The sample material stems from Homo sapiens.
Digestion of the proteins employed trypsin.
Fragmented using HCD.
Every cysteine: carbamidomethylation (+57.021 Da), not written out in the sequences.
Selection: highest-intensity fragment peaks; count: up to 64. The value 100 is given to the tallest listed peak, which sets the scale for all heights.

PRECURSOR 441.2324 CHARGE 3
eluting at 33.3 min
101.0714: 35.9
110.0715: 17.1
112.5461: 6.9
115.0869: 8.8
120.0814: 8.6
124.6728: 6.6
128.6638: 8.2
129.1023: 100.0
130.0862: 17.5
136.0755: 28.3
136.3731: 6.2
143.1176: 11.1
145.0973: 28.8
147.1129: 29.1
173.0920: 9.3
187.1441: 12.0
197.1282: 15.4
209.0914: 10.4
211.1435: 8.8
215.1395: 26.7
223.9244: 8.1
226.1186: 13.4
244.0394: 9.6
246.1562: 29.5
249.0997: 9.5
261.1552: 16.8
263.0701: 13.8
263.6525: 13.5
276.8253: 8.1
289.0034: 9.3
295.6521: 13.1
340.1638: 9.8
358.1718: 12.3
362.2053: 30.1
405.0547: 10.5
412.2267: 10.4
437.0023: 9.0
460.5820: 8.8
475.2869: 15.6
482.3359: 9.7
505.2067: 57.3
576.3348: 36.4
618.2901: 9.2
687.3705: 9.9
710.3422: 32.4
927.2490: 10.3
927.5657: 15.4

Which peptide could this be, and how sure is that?
NKDM(+15.99)IQTLTNK, probability 99%

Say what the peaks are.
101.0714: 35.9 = Imm-Q
110.0715: 17.1 = none
112.5461: 6.9 = none
115.0869: 8.8 = none
120.0814: 8.6 = none
124.6728: 6.6 = none
128.6638: 8.2 = none
129.1023: 100.0 = y1-H2O+
130.0862: 17.5 = y1-NH3+
136.0755: 28.3 = none
136.3731: 6.2 = none
143.1176: 11.1 = none
145.0973: 28.8 = none
147.1129: 29.1 = y1+
173.0920: 9.3 = y3-NH3++
187.1441: 12.0 = none
197.1282: 15.4 = none
209.0914: 10.4 = none
211.1435: 8.8 = none
215.1395: 26.7 = none
223.9244: 8.1 = none
226.1186: 13.4 = b2-NH3+
244.0394: 9.6 = none
246.1562: 29.5 = none
249.0997: 9.5 = none
261.1552: 16.8 = y2+
263.0701: 13.8 = none
263.6525: 13.5 = none
276.8253: 8.1 = none
289.0034: 9.3 = none
295.6521: 13.1 = none
340.1638: 9.8 = b3-H2O+
358.1718: 12.3 = b3+
362.2053: 30.1 = y3+
405.0547: 10.5 = none
412.2267: 10.4 = none
437.0023: 9.0 = none
460.5820: 8.8 = none
475.2869: 15.6 = y4+
482.3359: 9.7 = none
505.2067: 57.3 = b4+
576.3348: 36.4 = y5+
618.2901: 9.2 = b5+
687.3705: 9.9 = y6-NH3+
710.3422: 32.4 = none
927.2490: 10.3 = none
927.5657: 15.4 = none

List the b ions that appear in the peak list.
b3, b4 and b5.

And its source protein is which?
Tumor necrosis factor ligand superfamily member 18 (TNFSF18, Q9UNG2), residues 120 to 130.